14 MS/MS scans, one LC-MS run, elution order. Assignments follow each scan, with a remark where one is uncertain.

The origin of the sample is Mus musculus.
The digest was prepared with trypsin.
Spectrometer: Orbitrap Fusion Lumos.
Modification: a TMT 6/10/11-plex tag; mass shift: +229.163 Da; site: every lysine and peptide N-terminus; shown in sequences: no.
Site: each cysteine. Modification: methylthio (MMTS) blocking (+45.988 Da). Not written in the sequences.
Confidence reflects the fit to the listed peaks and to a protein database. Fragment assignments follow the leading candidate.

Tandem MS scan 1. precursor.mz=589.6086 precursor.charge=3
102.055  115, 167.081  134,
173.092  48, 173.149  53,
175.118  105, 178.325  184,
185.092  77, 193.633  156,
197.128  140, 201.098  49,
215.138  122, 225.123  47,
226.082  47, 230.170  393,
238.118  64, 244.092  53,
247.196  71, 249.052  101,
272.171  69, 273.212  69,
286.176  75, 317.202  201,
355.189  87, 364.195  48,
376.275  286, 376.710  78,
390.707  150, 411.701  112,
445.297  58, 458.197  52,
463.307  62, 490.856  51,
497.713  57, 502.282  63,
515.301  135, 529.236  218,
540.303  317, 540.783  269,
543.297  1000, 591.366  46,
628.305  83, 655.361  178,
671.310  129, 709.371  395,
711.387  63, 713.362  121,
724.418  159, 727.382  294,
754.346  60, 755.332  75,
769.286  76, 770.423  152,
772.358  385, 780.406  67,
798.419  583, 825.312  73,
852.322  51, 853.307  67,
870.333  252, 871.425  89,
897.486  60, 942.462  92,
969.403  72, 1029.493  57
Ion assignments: 769.286 (y6), 870.333 (y7), 969.403 (y8), 317.202 (b1), 543.297 (b3), 727.382 (b5), 798.419 (b6), 897.486 (b7), 671.310 (y6-H3PO4), 772.358 (y7-H3PO4), 852.322 (y7-H2O), 853.307 (y7-NH3), 871.425 (y8-H3PO4), 942.462 (y9-H3PO4), 1029.493 (y10-H3PO4), 628.305 (y12-H3PO4++), 709.371 (b5-H2O), 780.406 (b6-H2O), 713.362 (b12-H3PO4++), 515.301 (a3), 770.423 (a6), 167.081 (internal PS-H2O), 185.092 (internal PS), 102.055 (immonium E), 230.170 (tag ion)
Leading candidate: SPEPSAVTSRDS(ph)PQ
Reliability: firm, 98%
Modified residues: phosphorylation on S12 | Explained intensity: 56% | Neutral mass: 1765.804 Da | Order taken from the database: P2-E3, P4-S5, S9-Q14

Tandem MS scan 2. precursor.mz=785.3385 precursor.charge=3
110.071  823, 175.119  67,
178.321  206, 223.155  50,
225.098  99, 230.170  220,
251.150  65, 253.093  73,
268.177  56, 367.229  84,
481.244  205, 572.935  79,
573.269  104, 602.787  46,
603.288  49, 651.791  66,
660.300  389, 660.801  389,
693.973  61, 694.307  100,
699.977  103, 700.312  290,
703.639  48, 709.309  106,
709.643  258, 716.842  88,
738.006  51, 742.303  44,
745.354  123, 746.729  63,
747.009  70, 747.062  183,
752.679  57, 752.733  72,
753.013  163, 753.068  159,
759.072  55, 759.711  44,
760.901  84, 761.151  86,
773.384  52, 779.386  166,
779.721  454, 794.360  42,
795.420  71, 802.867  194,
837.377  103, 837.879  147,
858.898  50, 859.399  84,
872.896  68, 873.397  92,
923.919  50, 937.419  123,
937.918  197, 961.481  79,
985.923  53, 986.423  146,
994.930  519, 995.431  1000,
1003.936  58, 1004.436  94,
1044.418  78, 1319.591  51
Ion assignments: 961.481 (b6), 481.244 (b6++), 602.787 (b8++), 1319.591 (b9), 660.300 (b9++), 716.842 (b10++), 745.354 (b11++), 802.867 (b12++), 251.150 (y2-H2O), 651.791 (b9-NH3++), 794.360 (b12-NH3++), 837.377 (b13-H3PO4++), 872.896 (b14-H3PO4++), 752.679 (precursor-H3PO4+++), 110.071 (immonium H), 230.170 (tag ion), 603.288 (b8++ iso1), 660.801 (b9++ iso1), 837.879 (b13-H3PO4++ iso1), 873.397 (b14-H3PO4++ iso1)
Leading candidate: GHREHDNEDLGDS(ph)AENHL
Reliability: good, 95%
Modified residues: phosphorylation on S13 | Explained intensity: 35% | Neutral mass: 2352.994 Da | Order taken from the database: G1-D6, N7-E8, S13-L18

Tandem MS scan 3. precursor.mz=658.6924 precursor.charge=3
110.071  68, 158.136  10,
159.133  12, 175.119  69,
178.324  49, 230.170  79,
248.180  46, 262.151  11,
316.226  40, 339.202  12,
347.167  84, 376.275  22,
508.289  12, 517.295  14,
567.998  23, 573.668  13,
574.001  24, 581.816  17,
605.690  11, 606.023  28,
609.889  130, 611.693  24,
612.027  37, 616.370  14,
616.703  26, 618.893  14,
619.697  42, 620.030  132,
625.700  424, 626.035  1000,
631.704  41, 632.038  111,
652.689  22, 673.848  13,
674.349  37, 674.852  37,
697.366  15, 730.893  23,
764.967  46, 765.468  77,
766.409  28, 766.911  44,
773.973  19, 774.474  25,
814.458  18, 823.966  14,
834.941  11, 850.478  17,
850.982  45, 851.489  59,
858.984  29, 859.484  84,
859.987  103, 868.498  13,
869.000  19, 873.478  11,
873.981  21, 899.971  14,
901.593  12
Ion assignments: 175.119 (y1), 347.167 (y3), 517.295 (y7++), 581.816 (y8++), 508.289 (y7-H2O++), 764.967 (b8-H3PO4++), 625.700 (precursor-H3PO4+++), 652.689 (precursor-NH3+++), 230.170 (tag ion), 626.035 (precursor-H3PO4+++ iso1), 765.468 (b8-H3PO4++ iso1)
Leading candidate: KGS(ph)ETLKDGDR with an M+1 precursor
Reliability: speculative, 35%
Also possible: KGSET(ph)LKDGDR with an M+1 precursor (speculative, 10%); something else (tentative, 55%)
Neutral mass: 1973.055 Da (M+1 peak)

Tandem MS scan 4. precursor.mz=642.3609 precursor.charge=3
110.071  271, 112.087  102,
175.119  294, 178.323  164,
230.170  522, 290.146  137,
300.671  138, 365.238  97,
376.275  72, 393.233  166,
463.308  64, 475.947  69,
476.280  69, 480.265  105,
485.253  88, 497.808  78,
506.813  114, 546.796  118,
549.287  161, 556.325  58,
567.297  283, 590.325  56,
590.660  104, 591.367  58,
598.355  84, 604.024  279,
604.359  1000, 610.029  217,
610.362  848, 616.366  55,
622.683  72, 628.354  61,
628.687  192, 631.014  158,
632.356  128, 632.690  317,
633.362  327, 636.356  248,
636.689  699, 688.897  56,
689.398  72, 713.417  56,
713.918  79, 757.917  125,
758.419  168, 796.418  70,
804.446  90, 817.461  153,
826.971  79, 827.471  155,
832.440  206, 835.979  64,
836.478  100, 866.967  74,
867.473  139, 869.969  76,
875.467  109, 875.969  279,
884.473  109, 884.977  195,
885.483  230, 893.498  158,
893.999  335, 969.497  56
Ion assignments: 175.119 (y1), 290.146 (y2), 393.233 (b1), 480.265 (b2), 567.297 (b3), 832.440 (b6), 969.497 (b7), 485.253 (b7++), 713.417 (b9++), 757.917 (y12-H2O++), 549.287 (b3-H2O), 866.967 (b12-H2O++), 867.473 (b12-NH3++), 365.238 (a1), 804.446 (a6), 636.356 (precursor-H2O+++), 636.689 (precursor-NH3+++), 110.071 (immonium H), 112.087 (immonium R-NH3), 230.170 (tag ion), 713.918 (b9++ iso1), 758.419 (y12-H2O++ iso1)
Leading candidate: YSSPPAHVKVE(-h2o)DR
Reliability: fair, 65%
Also possible: YSSPPAHVKVED(-h2o)R (speculative, 25%); something else (speculative, 10%)
Neutral mass: 1924.061 Da

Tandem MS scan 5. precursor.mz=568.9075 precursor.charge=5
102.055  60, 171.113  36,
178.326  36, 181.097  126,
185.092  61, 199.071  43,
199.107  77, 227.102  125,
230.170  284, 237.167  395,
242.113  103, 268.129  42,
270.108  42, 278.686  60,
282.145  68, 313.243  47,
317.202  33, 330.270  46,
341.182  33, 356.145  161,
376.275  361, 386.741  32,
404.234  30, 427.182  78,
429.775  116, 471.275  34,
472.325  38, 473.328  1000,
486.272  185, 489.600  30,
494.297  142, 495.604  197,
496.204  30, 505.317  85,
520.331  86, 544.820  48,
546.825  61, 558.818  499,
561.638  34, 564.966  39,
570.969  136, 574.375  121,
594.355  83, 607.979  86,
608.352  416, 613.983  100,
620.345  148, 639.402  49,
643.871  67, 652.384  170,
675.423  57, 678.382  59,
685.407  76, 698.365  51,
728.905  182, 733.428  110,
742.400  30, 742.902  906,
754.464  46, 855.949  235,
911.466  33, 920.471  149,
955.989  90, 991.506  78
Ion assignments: 376.275 (y1), 473.328 (y2), 237.167 (y2++), 574.375 (y3), 675.423 (y4), 386.741 (y5++), 317.202 (b1), 404.234 (b2), 429.775 (b4++), 494.297 (b5++), 558.818 (b6++), 608.352 (b7++), 643.871 (b8++), 678.382 (b9++), 742.902 (b10++), 855.949 (b12++), 920.471 (b13++), 955.989 (b14++), 991.506 (b15++), 278.686 (y3-H2O++), 754.464 (y5-H2O), 911.466 (b13-H2O++), 171.113 (internal VA), 181.097 (internal PT-H2O), 185.092 (internal SP), 199.071 (internal S(-h2o)E), 199.107 (internal PT), 227.102 (internal EP), 270.108 (internal AS(-h2o)E), 356.145 (internal EPE), 427.182 (internal PEEA), 102.055 (immonium E), 230.170 (tag ion)
Leading candidate: SSPKEEVAS(-h2o)EPEEAASPTTPK
Reliability: good, 85%
Also possible: something else (speculative, 15%)
Modified residues: dehydration on S9 | Explained intensity: 71% | Neutral mass: 2839.501 Da | Order taken from the database: P3-K4, P11-E12

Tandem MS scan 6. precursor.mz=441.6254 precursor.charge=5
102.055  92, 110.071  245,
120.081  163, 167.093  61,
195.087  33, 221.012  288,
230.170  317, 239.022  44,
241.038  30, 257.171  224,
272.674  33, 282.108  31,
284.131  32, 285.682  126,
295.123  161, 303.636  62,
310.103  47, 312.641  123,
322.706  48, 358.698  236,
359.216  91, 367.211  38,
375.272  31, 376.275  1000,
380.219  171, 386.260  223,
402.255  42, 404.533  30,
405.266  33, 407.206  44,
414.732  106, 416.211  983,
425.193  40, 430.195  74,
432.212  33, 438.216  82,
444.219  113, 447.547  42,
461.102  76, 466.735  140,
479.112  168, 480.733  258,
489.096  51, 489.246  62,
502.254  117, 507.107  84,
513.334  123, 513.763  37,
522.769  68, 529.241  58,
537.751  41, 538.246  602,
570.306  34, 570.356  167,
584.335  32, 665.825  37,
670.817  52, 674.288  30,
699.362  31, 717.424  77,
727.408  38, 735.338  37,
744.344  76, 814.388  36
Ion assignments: 376.275 (y1), 513.334 (y2), 257.171 (y2++), 570.356 (y3), 285.682 (y3++), 717.424 (y4), 359.216 (y4++), 272.674 (b3++), 358.698 (b5++), 416.211 (b6++), 480.733 (b7++), 538.246 (b8++), 744.344 (b12++), 414.732 (y5-H2O++), 584.335 (b4-NH3), 699.362 (b5-NH3), 814.388 (b6-NH3), 407.206 (b6-H2O++), 529.241 (b8-H2O++), 670.817 (b11-H2O++), 735.338 (b12-H2O++), 438.216 (precursor-NH3^5), 167.093 (internal GH-CO), 195.087 (internal GH), 102.055 (immonium E), 110.071 (immonium H), 120.081 (immonium F), 230.170 (tag ion)
Leading candidate: ASRGDDEDIS(-h2o)TEFGHK
Reliability: speculative, 35%
Also possible: ASRGDDEDISTE(-h2o)FGHK (speculative, 30%); ASRGDDEDIST(-h2o)EFGHK (speculative, 15%); something else (speculative, 20%)
Neutral mass: 2203.091 Da

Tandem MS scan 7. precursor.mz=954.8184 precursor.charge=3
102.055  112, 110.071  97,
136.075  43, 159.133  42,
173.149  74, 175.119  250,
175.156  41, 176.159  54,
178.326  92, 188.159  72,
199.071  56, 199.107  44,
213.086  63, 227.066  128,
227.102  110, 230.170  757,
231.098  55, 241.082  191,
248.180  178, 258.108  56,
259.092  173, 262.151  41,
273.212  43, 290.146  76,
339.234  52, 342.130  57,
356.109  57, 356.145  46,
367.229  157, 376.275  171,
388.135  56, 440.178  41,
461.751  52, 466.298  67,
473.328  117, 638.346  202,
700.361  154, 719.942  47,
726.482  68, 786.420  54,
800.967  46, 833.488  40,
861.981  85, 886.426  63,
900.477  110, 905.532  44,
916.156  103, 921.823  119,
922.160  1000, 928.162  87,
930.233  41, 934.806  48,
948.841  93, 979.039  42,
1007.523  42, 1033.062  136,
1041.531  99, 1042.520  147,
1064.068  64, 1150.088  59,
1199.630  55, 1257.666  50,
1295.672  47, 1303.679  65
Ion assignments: 175.119 (y1), 290.146 (y2), 367.229 (b1), 466.298 (b2), 638.346 (b4), 461.751 (b7++), 861.981 (b13++), 1033.062 (b17++), 700.361 (y6-H3PO4), 886.426 (y8-H3PO4), 1042.520 (y10-H3PO4), 786.420 (y13-H3PO4++), 1007.523 (y18-H3PO4++), 1064.068 (y19-H3PO4++), 1150.088 (y21-H3PO4++), 1199.630 (y22-H3PO4++), 1295.672 (b22-H3PO4++), 339.234 (a1), 922.160 (precursor-H3PO4+++), 102.055 (immonium E), 110.071 (immonium H), 230.170 (tag ion)
Leading candidate: HVGDLGNVTAGKDGVAN(deam)VS(ph)IEDR
Reliability: good, 90%
Modified residues: deamidation on N17 and phosphorylation on S19 | Explained intensity: 54% | Neutral mass: 2861.433 Da | Order taken from the database: G3-D4, L5-N7, V8-D13, G14-N17, V18-E21

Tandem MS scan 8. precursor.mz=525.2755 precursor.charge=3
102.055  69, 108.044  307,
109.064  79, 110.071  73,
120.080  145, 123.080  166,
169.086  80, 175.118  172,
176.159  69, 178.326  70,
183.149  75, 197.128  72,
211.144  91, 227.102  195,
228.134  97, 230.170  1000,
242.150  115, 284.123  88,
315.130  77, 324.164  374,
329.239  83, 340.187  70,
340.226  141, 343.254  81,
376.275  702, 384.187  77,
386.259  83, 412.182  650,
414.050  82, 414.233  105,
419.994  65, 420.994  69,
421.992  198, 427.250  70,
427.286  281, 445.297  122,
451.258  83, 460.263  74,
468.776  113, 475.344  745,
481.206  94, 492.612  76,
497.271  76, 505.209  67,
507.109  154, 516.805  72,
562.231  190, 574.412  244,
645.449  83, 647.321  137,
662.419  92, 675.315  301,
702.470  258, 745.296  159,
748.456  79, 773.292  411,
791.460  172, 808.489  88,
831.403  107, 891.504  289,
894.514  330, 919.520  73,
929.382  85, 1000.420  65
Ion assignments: 376.275 (y1), 475.344 (y2), 574.412 (y3), 645.449 (y4), 702.470 (y5), 773.292 (b5), 929.382 (b7), 1000.420 (b8), 505.209 (b3-H3PO4), 562.231 (b4-H3PO4), 675.315 (b5-H3PO4), 831.403 (b7-H3PO4), 745.296 (a5), 228.134 (internal VGA), 230.170 (tag ion)
Leading candidate: CGS(ph)GIVGAVVK
Reliability: firm, 99%
Modified residues: phosphorylation on S3 | Explained intensity: 41% | Neutral mass: 1572.805 Da | Order taken from the database: C1-I5

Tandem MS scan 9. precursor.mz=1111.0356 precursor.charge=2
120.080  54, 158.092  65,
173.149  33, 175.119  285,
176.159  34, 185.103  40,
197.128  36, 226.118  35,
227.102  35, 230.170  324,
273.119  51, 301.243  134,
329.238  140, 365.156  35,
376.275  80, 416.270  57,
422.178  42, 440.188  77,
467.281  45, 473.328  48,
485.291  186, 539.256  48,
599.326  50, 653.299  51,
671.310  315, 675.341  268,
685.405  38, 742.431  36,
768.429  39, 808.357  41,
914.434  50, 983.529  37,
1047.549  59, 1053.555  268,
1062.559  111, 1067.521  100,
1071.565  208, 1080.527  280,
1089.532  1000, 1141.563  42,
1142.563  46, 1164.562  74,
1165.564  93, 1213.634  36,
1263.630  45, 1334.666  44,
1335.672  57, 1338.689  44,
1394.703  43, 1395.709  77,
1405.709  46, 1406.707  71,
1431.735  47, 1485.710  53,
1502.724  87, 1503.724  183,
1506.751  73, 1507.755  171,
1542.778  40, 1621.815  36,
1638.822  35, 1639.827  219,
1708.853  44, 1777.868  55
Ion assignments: 175.119 (y1), 983.529 (y8), 1394.703 (y12), 1638.822 (y14), 329.238 (b1), 416.270 (b2), 158.092 (y1-NH3), 485.291 (b3-H3PO4), 301.243 (a1), 120.080 (immonium F), 230.170 (tag ion)
Leading candidate: VSS(ph)PFGPQEQSAYVFIR
Reliability: good, 85%
Also possible: something else (speculative, 15%)
Modified residues: phosphorylation on S3 | Explained intensity: 21% | Neutral mass: 2220.057 Da | Order taken from the database: P4-F5, G6-E9, Q10-I16

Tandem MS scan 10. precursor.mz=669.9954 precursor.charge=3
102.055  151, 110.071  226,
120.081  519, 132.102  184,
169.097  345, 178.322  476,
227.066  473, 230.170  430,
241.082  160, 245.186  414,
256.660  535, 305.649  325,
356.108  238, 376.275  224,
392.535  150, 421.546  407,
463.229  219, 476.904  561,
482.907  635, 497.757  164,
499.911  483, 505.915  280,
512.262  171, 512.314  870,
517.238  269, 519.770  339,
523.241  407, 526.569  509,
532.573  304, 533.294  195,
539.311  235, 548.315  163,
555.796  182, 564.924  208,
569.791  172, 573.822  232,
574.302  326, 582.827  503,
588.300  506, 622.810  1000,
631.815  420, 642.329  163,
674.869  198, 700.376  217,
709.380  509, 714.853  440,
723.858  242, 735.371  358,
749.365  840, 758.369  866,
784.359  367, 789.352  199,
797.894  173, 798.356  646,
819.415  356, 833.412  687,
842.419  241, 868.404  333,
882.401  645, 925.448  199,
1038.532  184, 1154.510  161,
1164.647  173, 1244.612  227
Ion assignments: 132.102 (y1), 245.186 (y2), 305.649 (b3++), 925.448 (b6), 463.229 (b6++), 1038.532 (b7), 519.770 (b7++), 588.300 (b8++), 631.815 (b9++), 723.858 (b11++), 798.356 (b12++), 882.401 (b14++), 512.314 (b3-H3PO4), 256.660 (b3-H3PO4++), 539.311 (b8-H3PO4++), 1164.647 (b9-H3PO4), 1244.612 (b9-H2O), 582.827 (b9-H3PO4++), 622.810 (b9-H2O++), 674.869 (b11-H3PO4++), 714.853 (b11-H2O++), 749.365 (b12-H3PO4++), 789.352 (b12-H2O++), 797.894 (b13-H3PO4++), 833.412 (b14-H3PO4++), 169.097 (internal PA), 110.071 (immonium H), 120.081 (immonium F), 230.170 (tag ion)
Leading candidate: RGS(ph)PAFLHSPSCPAII
Reliability: firm, 99%
Modified residues: phosphorylation on S3 | Explained intensity: 52% | Neutral mass: 2006.964 Da | Order taken from the database: R1-S3, P4-F6, P10-S11, P13-A14

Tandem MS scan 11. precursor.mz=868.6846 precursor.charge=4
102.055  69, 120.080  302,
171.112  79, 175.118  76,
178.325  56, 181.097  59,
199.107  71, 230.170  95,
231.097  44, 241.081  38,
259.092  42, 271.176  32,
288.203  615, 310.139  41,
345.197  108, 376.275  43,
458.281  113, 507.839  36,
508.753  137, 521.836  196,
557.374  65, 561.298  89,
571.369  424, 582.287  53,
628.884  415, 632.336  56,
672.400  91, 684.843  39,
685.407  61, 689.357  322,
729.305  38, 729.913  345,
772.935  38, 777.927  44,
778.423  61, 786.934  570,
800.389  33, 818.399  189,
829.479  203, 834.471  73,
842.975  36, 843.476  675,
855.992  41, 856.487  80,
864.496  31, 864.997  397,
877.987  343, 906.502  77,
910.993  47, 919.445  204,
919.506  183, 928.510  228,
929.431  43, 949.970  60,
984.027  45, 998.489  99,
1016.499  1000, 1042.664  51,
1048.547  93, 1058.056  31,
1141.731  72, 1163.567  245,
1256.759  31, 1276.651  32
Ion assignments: 175.118 (y1), 288.203 (y2), 561.298 (y5), 632.336 (y6), 689.357 (y7), 818.399 (y8), 919.445 (y9), 1016.499 (y10), 508.753 (y10++), 1163.567 (y11), 582.287 (y11++), 1276.651 (y12), 345.197 (b1), 458.281 (b2), 571.369 (b3), 685.407 (b4), 1042.664 (b5), 521.836 (b5++), 1141.731 (b6), 1256.759 (b7), 628.884 (b7++), 672.400 (b8++), 729.913 (b9++), 786.934 (b10++), 843.476 (b11++), 271.176 (y2-NH3), 800.389 (y8-H2O), 998.489 (y10-H2O), 777.927 (b10-H2O++), 778.423 (b10-NH3++), 834.471 (b11-H2O++), 171.112 (internal PT-CO), 181.097 (internal PT-H2O), 199.107 (internal PT), 231.097 (internal TE), 241.081 (internal EE-H2O), 259.092 (internal EE), 102.055 (immonium E), 120.080 (immonium F), 230.170 (tag ion)
Leading candidate: DLLNKVDSDNLCTEEIFPTEGAGTDLR with an M+2 precursor
Reliability: firm, 99%
Modified residues: only the fixed ones | Explained intensity: 76% | Neutral mass: 3470.709 Da (M+2 peak) | Order taken from the database: C12-E15, G23-D25

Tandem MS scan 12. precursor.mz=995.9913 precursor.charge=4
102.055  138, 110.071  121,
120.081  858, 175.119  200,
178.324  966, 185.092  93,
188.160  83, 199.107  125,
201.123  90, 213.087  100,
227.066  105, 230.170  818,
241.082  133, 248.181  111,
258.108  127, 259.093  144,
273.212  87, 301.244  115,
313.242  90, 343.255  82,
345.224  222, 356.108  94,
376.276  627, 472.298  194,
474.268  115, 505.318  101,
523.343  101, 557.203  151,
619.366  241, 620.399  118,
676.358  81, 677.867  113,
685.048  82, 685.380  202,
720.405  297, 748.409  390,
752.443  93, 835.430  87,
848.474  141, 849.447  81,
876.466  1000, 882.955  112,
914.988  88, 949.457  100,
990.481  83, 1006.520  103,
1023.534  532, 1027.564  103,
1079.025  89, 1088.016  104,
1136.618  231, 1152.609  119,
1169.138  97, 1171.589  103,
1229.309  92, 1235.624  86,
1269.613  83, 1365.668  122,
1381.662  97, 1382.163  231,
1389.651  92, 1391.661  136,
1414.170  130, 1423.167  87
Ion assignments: 175.119 (y1), 345.224 (y3), 474.268 (y4), 720.405 (y6), 835.430 (y7), 1079.025 (y17++), 1423.167 (y23++), 343.255 (b1), 472.298 (b2), 619.366 (b3), 748.409 (b4), 876.466 (b5), 1023.534 (b6), 1136.618 (b7), 1414.170 (y23-H2O++), 848.474 (a5), 201.123 (internal IS), 258.108 (internal EQ), 102.055 (immonium E), 120.081 (immonium F), 230.170 (tag ion)
Leading candidate: IEFEQFLPM(ox)MQ(deam)AISNNKDQGGYEDFVEGLR
Reliability: speculative, 35%
Also possible: IEFEQFLPM(ox)MQAISNNKDQGGYEDFVEGLR with an M+1 precursor (speculative, 15%); IEFEQFLPMM(ox)QAISN(deam)NKDQGGYEDFVEGLR (speculative, 10%); IEFEQFLPM(ox)MQAISNNKDQ(deam)GGYEDFVEGLR (speculative, 10%); something else (speculative, 30%)
Neutral mass: 3979.936 Da

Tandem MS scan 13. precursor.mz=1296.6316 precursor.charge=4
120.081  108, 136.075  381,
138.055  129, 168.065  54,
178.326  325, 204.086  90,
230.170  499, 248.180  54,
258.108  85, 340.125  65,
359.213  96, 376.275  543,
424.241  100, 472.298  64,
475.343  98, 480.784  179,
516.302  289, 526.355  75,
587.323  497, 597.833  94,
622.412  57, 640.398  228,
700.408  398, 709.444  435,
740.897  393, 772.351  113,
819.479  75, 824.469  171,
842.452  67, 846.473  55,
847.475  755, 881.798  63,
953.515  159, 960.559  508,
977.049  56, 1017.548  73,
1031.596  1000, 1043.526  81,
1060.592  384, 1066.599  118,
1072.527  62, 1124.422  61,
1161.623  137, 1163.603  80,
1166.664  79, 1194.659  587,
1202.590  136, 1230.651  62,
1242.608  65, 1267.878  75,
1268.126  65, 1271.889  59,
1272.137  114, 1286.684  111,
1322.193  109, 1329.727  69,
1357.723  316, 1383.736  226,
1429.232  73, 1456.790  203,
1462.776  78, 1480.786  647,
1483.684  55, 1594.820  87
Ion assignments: 376.275 (y1), 475.343 (y2), 622.412 (y3), 709.444 (y4), 824.469 (y5), 953.515 (y6), 1066.599 (y7), 1286.684 (y9), 1383.736 (y10), 1480.786 (y11), 740.897 (y11++), 1594.820 (y12), 1060.592 (y15++), 1161.623 (y17++), 1322.193 (y20++), 881.798 (y20+++), 359.213 (b1), 472.298 (b2), 587.323 (b3), 700.408 (b4), 847.475 (b5), 960.559 (b6), 1031.596 (b7), 1194.659 (b8), 1357.723 (b9), 1456.790 (b10), 1462.776 (y11-H2O), 819.479 (a5), 1166.664 (a8), 1329.727 (a9), 1271.889 (precursor-H3PO4++++), 258.108 (internal QE), 340.125 (internal HSD), 526.355 (internal PAK), 640.398 (internal PAKN), 120.081 (immonium F), 136.075 (immonium Y), 230.170 (tag ion), 1272.137 (precursor-H3PO4++++ iso1)
Leading candidate: ELDLFLAYYVQEQDSGQSGS(ph)PSHSDPAKNPPGYLEDSFVK with an M+1 precursor
Reliability: tentative, 55%
Also possible: ELDLFLAYYVQEQDS(ph)GQSGSPSHSDPAKNPPGYLEDSFVK with an M+1 precursor (speculative, 15%); ELDLFLAYYVQEQDSGQS(ph)GSPSHSDPAKNPPGYLEDSFVK with an M+1 precursor (speculative, 15%)
Neutral mass: 5182.497 Da (M+1 peak)

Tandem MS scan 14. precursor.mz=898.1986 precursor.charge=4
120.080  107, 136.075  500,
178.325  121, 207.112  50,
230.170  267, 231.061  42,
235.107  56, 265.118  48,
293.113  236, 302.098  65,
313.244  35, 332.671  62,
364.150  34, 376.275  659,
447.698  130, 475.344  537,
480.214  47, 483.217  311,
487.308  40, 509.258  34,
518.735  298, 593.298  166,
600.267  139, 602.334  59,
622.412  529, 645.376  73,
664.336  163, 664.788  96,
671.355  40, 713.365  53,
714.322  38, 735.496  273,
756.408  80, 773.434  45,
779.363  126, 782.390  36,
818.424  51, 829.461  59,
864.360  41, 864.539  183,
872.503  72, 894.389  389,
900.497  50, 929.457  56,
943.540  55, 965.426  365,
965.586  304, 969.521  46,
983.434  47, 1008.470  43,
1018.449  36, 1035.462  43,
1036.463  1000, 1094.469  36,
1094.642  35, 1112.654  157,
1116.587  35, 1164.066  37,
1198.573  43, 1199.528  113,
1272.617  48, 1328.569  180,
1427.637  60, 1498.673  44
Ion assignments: 376.275 (y1), 475.344 (y2), 622.412 (y3), 735.496 (y4), 864.539 (y5), 965.586 (y6), 1112.654 (y7), 480.214 (b2), 593.298 (b3), 664.336 (b4), 779.363 (b5), 894.389 (b6), 965.426 (b7), 1036.463 (b8), 1199.528 (b9), 1328.569 (b10), 1427.637 (b11), 1498.673 (b12), 1164.066 (b17++), 1094.642 (y7-H2O), 1018.449 (b8-H2O), 1008.470 (a8), 207.112 (internal AY-CO), 231.061 (internal DD), 235.107 (internal AY), 265.118 (internal YE-CO), 293.113 (internal YE), 302.098 (internal ADD), 364.150 (internal AYE), 487.308 (internal EK), 602.334 (internal DEK), 120.080 (immonium F), 136.075 (immonium Y), 230.170 (tag ion)
Leading candidate: CTLADDAAYEVAVQDEKCFTELFVK with an M+2 precursor
Reliability: firm, 98%
Modified residues: only the fixed ones | Explained intensity: 75% | Neutral mass: 3588.765 Da (M+2 peak) | Order taken from the database: C1-T2, V13-K17